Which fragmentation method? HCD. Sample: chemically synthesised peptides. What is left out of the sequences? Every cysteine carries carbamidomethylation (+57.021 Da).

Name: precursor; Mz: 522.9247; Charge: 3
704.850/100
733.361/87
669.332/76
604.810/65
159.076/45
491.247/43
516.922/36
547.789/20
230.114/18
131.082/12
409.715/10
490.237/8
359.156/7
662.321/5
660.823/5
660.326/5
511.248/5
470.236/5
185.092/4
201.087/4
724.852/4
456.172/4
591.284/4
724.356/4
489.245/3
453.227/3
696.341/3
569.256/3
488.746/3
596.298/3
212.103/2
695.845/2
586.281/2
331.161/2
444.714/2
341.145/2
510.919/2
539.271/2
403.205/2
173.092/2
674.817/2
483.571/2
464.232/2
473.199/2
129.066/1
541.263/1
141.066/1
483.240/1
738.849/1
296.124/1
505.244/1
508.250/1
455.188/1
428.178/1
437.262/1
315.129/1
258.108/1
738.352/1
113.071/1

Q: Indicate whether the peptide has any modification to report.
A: No, there is none to report.

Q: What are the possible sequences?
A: TGAENLYRATSNNR - 99%

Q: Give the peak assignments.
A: 129.066 [int. GA]; 131.082 [a2]; 141.066 [b2-H2O]; 159.076 [b2]; 173.092 [int. AT]; 201.087 [int. AE]; 212.103 [b3-H2O]; 230.114 [b3]; 258.108 [int. GAE]; 315.129 [int. AEN]; 331.161 [a4]; 341.145 [b4-H2O]; 359.156 [b4]; 403.205 [y3]; 409.715 [y7 2+]; 444.714 [b8-NH3 2+]; 453.227 [b8 2+]; 455.188 [b5-H2O]; 456.172 [b5-NH3]; 470.236 [y12 3+]; 473.199 [b5]; 488.746 [b9 2+]; 489.245 [y13 3+]; 490.237 [y4]; 491.247 [y8 2+]; 516.922 [p-H2O 3+]; 539.271 [b10 2+]; 547.789 [y9 2+]; 569.256 [b6-NH3]; 586.281 [b6]; 591.284 [y5]; 596.298 [y10-NH3 2+]; 604.810 [y10 2+]; 660.326 [y11-H2O 2+]; 660.823 [y11-NH3 2+]; 662.321 [y6]; 669.332 [y11 2+]; 695.845 [y12-H2O 2+]; 696.341 [y12-NH3 2+]; 704.850 [y12 2+]; 724.356 [y13-H2O 2+]; 724.852 [y13-NH3 2+]; 733.361 [y13 2+]